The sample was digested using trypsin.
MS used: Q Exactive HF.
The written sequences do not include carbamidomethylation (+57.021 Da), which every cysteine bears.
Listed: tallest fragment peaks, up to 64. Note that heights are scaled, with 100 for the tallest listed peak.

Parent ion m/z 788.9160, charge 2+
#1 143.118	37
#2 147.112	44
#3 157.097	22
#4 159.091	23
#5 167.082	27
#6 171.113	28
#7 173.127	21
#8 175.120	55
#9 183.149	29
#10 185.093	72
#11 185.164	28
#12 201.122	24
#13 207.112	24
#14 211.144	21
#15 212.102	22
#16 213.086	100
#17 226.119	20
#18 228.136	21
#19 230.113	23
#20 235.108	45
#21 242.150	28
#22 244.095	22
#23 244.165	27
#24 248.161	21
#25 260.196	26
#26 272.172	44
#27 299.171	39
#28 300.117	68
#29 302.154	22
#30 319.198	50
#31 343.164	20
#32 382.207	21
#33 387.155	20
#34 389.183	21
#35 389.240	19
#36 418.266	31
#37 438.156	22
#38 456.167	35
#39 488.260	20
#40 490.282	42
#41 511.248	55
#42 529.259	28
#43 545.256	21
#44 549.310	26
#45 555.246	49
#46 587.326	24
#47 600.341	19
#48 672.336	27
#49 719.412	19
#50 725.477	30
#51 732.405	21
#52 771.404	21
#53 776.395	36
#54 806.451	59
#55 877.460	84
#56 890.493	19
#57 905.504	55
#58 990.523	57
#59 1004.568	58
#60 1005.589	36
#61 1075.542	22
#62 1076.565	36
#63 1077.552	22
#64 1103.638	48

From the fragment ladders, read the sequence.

The precursor ion (m/z 788.9160, charge 2+) has a neutral mass of 1575.817 Da.

y ladder from the C-terminus, baseline water + proton = 19.018:
y1 147.112: +128.094 = K
y2 248.161: +101.049 = T
y3 319.198: +71.037 = A
y4 418.266: +99.068 = V
y5 549.310: +131.044 = M
y7 719.412: +170.102 = a mass that would fit A + V, or G + L/I
y8 806.451: +87.039 = S
y9 905.504: +99.053 = V
y10 1004.568: +99.064 = V
y11 1103.638: +99.070 = V
Last y ion to MH+: 473.19 = residues not identified by this step

Here is the b series, read from the N-terminus and starting from a proton (1.007):
b2 213.086: +212.079 = a mass that would fit D + P
b3 300.117: +87.031 = S
b4 387.155: +87.038 = S

Across the two ladders, b 387.155 to the complement of y 1103.638: 87.04 = S

Result: {212.079}SSSVVVS{170.102}MVATK, incomplete where a mass is shown.

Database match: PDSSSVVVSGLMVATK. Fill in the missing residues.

- PD: calculated 212.080, observed 212.079
- GL: calculated 170.106, observed 170.102
The peptide's calculated mass is 1575.818 Da.

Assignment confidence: secure
Peak assignments: 147.112 -> y1, 185.093 -> a2, 213.086 -> b2, 248.161 -> y2, 300.117 -> b3, 302.154 -> int. GLM, 319.198 -> y3, 387.155 -> b4, 389.183 -> int. SGLM, 418.266 -> y4, 456.167 -> b5-H2O, 549.310 -> y5, 555.246 -> b6-H2O, 587.326 -> y12-NH3 2+, 719.412 -> y7, 806.451 -> y8, 905.504 -> y9, 1004.568 -> y10, 1103.638 -> y11